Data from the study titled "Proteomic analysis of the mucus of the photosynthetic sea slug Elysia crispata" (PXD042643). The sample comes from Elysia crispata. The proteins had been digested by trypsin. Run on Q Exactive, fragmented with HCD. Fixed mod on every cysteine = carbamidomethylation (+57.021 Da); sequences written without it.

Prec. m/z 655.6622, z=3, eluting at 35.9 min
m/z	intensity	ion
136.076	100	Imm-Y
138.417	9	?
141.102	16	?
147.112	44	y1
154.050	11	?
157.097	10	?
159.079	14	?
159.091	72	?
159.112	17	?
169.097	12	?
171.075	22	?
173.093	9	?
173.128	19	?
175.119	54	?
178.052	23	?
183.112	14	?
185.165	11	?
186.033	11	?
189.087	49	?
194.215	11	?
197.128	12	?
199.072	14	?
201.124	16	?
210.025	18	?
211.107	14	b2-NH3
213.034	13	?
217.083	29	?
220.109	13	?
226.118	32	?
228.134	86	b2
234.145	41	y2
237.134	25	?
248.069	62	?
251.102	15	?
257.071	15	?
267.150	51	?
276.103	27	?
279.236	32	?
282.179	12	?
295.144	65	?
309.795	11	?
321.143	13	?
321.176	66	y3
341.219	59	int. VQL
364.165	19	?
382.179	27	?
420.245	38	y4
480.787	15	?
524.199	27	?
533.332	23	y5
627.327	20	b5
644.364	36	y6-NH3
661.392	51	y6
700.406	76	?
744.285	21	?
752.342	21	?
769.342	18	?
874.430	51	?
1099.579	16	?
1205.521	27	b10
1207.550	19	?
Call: VQVHYYEDGNVQLVSSK (0.99)
Modified residues: none; Molecular formula: C87H133N23O29; Precursor error: +0.4 ppm; Explained intensity: 34%; Measured neutral mass: 1963.965 Da; Residues whose order the peaks leave open: V1-Q2, V3-Y5, Y6-N10